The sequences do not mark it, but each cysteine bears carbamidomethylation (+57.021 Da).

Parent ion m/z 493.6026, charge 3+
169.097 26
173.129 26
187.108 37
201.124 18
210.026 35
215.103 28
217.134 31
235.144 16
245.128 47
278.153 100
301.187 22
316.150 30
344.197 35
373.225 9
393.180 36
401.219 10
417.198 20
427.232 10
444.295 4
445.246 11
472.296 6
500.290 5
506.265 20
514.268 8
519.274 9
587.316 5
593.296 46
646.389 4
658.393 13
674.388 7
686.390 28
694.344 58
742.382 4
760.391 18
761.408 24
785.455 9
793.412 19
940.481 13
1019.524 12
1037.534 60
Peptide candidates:
1. VDVKPFVTSIDMK [high]
Modifications: none | Chemical formula: C67H111N15O20S | Precursor mass error: +0.6 ppm | Intensity explained: 78% | Backbone bonds with an ion: 9 of 12 | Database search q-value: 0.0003 | Species: Salmo salar | Residues the ladder does not order: V1-D2, V3-K4, M12-K13
Marked peaks: y2 at 278.153 | y9 at 1037.534 | y6 at 694.344 | int(PF) at 245.128 | y5 at 593.296 | a2 at 187.108 | y3 at 393.180 | int(PFV) at 344.197 | int(PF-CO) at 217.134 | int(SID) at 316.150 | b6 at 686.390 | b2 at 215.103 | int(VT-CO) at 173.129 | y4 at 506.265 | int(TSID) at 417.198 | y7 at 793.412 | int(VT) at 201.124 | a6 at 658.393 | y8 at 940.481 | y9-H2O at 1019.524 | int(PFVT) at 445.246 | b7 at 785.455 | int(KPF) at 373.225 | y9++ at 519.274

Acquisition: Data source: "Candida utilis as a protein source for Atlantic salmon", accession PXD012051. Source organism: Salmo salar. Experimental condition: material: blood plasma. The protein sample was treated with trypsin for digestion. Note that the instrument was Q Exactive.